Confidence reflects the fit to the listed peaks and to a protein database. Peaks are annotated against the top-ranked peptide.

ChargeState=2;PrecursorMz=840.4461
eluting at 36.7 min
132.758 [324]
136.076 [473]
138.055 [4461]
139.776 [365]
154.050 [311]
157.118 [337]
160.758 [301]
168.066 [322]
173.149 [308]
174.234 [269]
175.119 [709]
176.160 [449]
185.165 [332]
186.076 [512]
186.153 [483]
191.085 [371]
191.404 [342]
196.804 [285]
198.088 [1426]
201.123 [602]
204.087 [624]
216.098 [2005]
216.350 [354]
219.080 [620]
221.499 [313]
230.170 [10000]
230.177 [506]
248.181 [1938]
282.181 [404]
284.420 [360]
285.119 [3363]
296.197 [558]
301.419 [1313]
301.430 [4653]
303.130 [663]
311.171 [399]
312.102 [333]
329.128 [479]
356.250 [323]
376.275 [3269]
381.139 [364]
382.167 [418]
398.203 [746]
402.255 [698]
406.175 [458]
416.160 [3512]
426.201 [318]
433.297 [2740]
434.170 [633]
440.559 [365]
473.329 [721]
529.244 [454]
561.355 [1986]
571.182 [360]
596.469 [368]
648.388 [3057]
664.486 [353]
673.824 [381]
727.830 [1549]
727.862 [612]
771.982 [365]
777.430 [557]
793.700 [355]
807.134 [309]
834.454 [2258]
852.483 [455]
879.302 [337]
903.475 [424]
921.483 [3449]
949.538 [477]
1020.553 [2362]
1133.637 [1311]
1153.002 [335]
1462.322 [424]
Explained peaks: 376.28 is y1 +K[TMT6plex] | 433.30 is y2 +G | 561.36 is y4 +GA | 648.39 is y5 +S | 777.43 is y6 +E | 834.45 is y7 +G | 921.48 is y8 +S | 1020.55 is y9 +V | 1133.64 is y10 +I | 219.08 is b2 +MS | 434.17 is b4 +QS | 329.13 is b3-H2O | 416.16 is b4-H2O | 529.24 is b5-H2O | 191.09 is a2 | 406.18 is a4 | 198.09 is SGA-H2O internal | 216.10 is SGA internal | 285.12 is SQS-H2O internal | 303.13 is SQS internal | 230.17 is tag ion
Hits:
- MSQSIIVSGESGAGK[TMT6plex], 0.99
PTMs: a TMT 6/10/11-plex tag on K15
Molecular formula: C67[13C]4H123N18[15N]O25S
Calculated mass: 1678.8763 Da
Mass error: +0.8 ppm
Cleavages seen: 11 of 14
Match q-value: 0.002
From protein: Unconventional myosin-VI (Myo6, Q64331)
Position in protein: 143-157
Precursor neutral mass: 1678.878 Da
Order not fixed by the main ion series: M1-S2, Q3-S4, G12-A13

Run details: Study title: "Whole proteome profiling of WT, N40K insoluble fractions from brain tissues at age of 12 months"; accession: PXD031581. Sample organism: Mus musculus. Recorded for this sample: run type: fraction series; material: hippocampus; time: 12 months of age; extract: RIPA-insoluble fraction (8 M urea, 2% SDS); tmt mix: wild type and N40K transgenic; fraction: 32. Proteolytic enzyme: trypsin. The measurements used Q Exactive HF as the mass spectrometer and HCD for fragmentation.